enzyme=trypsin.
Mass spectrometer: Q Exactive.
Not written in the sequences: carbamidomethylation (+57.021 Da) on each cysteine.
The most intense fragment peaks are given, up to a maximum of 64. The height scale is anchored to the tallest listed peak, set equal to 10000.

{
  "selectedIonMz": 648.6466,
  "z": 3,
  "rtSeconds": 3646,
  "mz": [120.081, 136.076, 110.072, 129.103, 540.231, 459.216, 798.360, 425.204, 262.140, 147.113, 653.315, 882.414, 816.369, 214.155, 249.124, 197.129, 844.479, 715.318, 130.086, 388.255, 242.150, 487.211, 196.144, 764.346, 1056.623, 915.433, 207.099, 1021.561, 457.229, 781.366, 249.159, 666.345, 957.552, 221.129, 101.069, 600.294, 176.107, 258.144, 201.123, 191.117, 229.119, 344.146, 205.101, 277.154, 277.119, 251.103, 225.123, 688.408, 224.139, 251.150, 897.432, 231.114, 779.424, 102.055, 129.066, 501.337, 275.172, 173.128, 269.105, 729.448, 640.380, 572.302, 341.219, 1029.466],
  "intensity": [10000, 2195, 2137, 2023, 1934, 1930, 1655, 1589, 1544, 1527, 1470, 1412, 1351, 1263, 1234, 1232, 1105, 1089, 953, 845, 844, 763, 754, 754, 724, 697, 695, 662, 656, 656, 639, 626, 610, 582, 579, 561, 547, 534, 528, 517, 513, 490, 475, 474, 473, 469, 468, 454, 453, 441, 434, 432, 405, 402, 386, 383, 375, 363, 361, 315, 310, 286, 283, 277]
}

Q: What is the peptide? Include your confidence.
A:
* AFMHLDTVFTQIDYDK | 0.99

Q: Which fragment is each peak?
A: 147.11 y1 | 262.14 y2 | 425.20 y3 | 540.23 y4 | 653.32 y5 | 781.37 y6 | 882.41 y7 | 487.21 b4 | 600.29 b5 | 715.32 b6 | 816.37 b7 | 915.43 b8 | 129.10 y1-H2O | 130.09 y1-NH3 | 764.35 y6-NH3 | 798.36 b7-H2O | 897.43 b8-H2O | 191.12 a2 | 459.22 a4 | 572.30 a5 | 173.13 TV-CO internal | 201.12 TV internal | 221.13 FT-CO internal | 229.12 LD internal | 231.11 FT-H2O internal | 249.12 FT internal | 251.15 HL internal | 269.11 MH internal | 101.07 Imm-Q | 110.07 Imm-H | 120.08 Imm-F | 136.08 Imm-Y
Probable co-eluting peptide: QLVIDDLLLQK [z=2] - 242.15 b2 | 275.17 y2 | 341.22 b3 | 388.26 y3 | 501.34 y4 | 729.45 y6 | 844.48 y7 | 1056.62 y9